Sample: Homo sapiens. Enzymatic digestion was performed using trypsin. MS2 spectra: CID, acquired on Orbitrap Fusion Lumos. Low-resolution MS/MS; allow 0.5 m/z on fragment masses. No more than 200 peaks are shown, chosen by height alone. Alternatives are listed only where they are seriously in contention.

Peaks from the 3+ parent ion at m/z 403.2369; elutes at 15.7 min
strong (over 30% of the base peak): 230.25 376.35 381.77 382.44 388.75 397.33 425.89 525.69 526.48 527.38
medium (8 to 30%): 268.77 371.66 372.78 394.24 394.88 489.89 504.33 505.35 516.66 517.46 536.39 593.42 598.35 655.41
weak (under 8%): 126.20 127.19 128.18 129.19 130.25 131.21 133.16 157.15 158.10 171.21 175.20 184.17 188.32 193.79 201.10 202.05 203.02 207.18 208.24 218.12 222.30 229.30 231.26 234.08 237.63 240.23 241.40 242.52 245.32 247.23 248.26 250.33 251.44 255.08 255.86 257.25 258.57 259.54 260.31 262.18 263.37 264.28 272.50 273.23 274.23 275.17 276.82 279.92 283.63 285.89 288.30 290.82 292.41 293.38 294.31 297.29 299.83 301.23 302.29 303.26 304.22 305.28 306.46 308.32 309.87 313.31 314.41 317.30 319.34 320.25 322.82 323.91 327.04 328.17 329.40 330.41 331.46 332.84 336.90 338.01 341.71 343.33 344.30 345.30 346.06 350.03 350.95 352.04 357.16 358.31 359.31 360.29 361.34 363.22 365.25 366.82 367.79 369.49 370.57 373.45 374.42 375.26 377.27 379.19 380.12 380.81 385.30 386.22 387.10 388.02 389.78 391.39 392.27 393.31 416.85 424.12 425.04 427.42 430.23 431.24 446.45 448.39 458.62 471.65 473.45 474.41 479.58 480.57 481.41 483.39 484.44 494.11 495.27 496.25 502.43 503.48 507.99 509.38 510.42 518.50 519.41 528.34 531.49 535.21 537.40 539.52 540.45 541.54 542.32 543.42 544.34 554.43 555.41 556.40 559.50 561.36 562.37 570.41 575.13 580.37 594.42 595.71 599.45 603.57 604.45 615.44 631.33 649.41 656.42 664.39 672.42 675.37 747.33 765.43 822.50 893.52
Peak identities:
* 397.33 = prec-18^3
* 376.35 = y1
* 593.42 = y3
* 536.39 = y2
* 268.77 = y2^2
* 655.41 = b5-17
* 377.27 = y1 iso1
* 664.39 = y4
* 594.42 = y3 iso1
* 537.40 = y2 iso1
* 656.42 = b5-17 iso1
Proposed sequence: [+229.1629]-RGTAGC[+57.0215]K[+229.1629]
Confidence in the match: 99%
Runners-up: n/a
PTMs: a TMT 6/10/11-plex tag on the N-terminus, carbamidomethylation on C6 and a TMT 6/10/11-plex tag on K7
Formula: C44[13C]8H92N14[15N]2O14S
Error: -1.7 ppm
Share of listed intensity explained: 15%
Bonds covered: 4 of 6
From protein: DNA ligase 3 (LIG3, P49916)
Residues: 100-106
Organism: Homo sapiens
Neutral mass: 1206.689 Da
Order not fixed by the main ion series: R1-T3